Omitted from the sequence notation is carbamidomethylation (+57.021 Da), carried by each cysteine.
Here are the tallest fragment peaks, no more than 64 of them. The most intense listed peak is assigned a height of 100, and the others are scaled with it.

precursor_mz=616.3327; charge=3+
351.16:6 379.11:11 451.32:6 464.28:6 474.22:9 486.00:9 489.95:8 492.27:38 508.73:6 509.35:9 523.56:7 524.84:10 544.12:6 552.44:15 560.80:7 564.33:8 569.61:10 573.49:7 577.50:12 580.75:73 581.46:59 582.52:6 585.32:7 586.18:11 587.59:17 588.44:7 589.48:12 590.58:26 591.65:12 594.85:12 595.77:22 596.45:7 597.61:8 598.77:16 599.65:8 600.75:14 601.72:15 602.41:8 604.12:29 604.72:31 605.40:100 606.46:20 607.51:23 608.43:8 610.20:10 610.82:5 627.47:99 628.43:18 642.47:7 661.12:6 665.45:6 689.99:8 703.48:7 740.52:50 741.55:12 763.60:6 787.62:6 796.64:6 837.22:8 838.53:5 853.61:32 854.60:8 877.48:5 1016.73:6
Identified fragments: {"451.32": "y3", "564.33": "y4", "665.45": "y5", "486.00": "y8^2+", "796.64": "y14^2+", "877.48": "b8", "489.95": "b9^2+", "642.47": "b12^2+", "763.60": "b14^2+", "509.35": "b10-H2O^2+", "837.22": "b15^2+ or y15-H2O^2+"}
Peptide: [Carbamyl]-LVARPEPATGFTLEFR (prob. 0.80)
Precursor neutral mass: 1845.976 Da

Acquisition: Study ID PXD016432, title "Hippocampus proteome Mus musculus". The sample comes from Mus musculus. The study tested whether faecal microbiota transplant from aged donor mice into antibiotic-treated young adult recipients alters the hippocampus, comparing recipients of aged-donor and age-matched adult-donor microbiota. Label-free quantitative proteomics was applied to recipient hippocampus tissue. Cleaved with trypsin. Fragmentation was carried out by CID, with Orbitrap Fusion ETD as the instrument. Low-resolution MS/MS; allow 0.5 m/z on fragment masses.